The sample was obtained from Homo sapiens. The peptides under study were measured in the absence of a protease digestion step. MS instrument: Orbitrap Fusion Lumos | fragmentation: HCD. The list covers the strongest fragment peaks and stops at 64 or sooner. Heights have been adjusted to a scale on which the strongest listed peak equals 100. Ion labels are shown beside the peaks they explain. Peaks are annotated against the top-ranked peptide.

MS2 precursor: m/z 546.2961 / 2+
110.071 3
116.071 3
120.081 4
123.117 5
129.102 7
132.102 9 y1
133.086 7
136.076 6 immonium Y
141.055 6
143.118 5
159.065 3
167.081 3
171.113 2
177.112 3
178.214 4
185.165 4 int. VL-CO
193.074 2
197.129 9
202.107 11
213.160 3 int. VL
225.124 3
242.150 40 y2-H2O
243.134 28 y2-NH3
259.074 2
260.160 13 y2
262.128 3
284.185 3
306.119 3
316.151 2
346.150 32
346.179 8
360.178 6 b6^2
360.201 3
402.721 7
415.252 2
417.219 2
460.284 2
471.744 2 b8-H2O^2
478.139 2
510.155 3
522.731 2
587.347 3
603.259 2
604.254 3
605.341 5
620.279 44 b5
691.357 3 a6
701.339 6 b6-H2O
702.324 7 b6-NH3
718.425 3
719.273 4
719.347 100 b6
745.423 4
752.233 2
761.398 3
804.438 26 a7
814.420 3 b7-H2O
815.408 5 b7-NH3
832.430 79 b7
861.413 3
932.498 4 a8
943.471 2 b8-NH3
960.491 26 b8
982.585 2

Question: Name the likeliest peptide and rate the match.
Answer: QRYGDVLQI
Reliability: 0.99
Other contenders: none found

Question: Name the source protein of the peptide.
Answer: Cytochrome P450 1A2 (CYP1A2, P05177), residues 70 to 78.